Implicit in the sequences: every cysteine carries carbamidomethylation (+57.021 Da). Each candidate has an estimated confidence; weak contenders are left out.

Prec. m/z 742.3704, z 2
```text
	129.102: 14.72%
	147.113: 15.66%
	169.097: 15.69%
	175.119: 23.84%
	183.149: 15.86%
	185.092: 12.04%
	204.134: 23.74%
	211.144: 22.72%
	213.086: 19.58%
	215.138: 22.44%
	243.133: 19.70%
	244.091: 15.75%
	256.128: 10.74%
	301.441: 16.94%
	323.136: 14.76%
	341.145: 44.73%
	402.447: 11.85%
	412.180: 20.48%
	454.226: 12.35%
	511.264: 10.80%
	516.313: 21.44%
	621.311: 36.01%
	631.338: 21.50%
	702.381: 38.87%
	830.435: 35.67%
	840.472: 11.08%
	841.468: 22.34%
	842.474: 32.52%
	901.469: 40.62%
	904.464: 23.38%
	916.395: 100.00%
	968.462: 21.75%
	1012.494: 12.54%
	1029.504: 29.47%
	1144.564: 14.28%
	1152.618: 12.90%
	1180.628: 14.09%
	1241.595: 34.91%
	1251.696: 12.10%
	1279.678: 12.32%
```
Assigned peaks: y1 +R (175.119), y4 +EVL (516.313), y5 +D (631.338), y6 +A (702.381), y7 +Q (830.435), y8 +A (901.469), y10 +DQ (1144.564), y11 +P (1241.595), y11++ (621.311), b2 +IE (243.133), y9-NH3 (1012.494), a2 (215.138), int(PDQ) (341.145), int(PDQA) (412.180)
Likeliest peptide: IEPDQAQADEVLR
Probability: 99%
Other possibilities: none close
Mods: none | Molecular formula: C62H102N18O24 | Monoisotopic mass: 1482.7314 Da | Mass error: -3.5 ppm | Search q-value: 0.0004 | Stretches of unproven order: I1-E2, D4-Q5, E10-L12

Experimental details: The specimen is from Sus scrofa domesticus. The sample was digested using trypsin. The measurements used Q Exactive HF as the mass spectrometer and HCD for fragmentation.